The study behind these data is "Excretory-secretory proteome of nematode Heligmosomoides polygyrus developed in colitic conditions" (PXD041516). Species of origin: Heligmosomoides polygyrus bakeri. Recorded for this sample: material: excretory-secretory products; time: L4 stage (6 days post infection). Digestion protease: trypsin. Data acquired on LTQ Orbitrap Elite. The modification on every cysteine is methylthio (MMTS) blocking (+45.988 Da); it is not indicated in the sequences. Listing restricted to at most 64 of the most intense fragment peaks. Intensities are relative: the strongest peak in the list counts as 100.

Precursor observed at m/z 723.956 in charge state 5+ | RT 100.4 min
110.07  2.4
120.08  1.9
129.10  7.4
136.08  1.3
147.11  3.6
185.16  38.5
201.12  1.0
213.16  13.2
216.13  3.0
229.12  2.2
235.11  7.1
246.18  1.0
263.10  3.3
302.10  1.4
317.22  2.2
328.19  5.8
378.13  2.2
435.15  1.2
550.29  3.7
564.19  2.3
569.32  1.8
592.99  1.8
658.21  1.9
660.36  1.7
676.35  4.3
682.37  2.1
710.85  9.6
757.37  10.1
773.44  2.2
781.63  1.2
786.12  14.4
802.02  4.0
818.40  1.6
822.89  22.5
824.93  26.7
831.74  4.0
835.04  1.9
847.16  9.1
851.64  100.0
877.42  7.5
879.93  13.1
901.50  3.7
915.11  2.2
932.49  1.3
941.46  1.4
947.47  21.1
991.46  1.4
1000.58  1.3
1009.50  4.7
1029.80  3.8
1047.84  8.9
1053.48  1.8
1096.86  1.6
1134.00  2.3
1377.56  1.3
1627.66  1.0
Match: VIDFDGEPLHYSTDYSKPTSPEHVQIVEDAVK (99%)
Mods: none
Chemical formula: C162H243N39O55
Monoisotopic mass: 3614.7417 Da
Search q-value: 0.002
Stretches of unproven order: V1-I2, G6-E7, P8-L9, Y11-D14, P18-S20, P21-E22, H23-V24, V27-D29
Assignments: immonium H (110.07), immonium F (120.08), y1-H2O (129.10), immonium Y (136.08), y1 (147.11), a2 (185.16), ID-CO internal (201.12), b2 (213.16), SK internal (216.13), ID internal (229.12), DF-CO internal (235.11), y2 (246.18), DF internal (263.10), DGE internal (302.10), y3 (317.22), b3 (328.19), DFD internal (378.13), DFDG internal (435.15), y15+++ (550.29), y10++ (569.32), y16+++ (592.99), y6 (660.36), y18+++ (676.35), y12++ (682.37), y7 (773.44), y15++ (824.93), y22+++ (831.74), y23+++ (877.42), y8 (901.50), y17++ (932.49), y25+++ (947.47), y27+++ (1009.50), y28+++ (1047.84), y29+++ (1096.86)